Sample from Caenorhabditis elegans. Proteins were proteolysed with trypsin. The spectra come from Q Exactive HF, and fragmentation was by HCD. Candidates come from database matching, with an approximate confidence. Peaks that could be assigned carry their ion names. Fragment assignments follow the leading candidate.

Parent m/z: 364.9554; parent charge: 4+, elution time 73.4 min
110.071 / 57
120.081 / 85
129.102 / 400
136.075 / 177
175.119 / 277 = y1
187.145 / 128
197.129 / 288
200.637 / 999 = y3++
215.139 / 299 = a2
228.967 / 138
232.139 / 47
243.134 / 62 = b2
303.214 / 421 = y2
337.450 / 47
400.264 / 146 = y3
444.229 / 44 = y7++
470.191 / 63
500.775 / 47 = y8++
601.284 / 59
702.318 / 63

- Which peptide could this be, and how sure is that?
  {"ELLTLEDKDPKR": 0.99}

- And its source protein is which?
  Small ribosomal subunit protein uS4 (rps-9, Q20228), residues 58 to 69.

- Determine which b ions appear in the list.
  b2.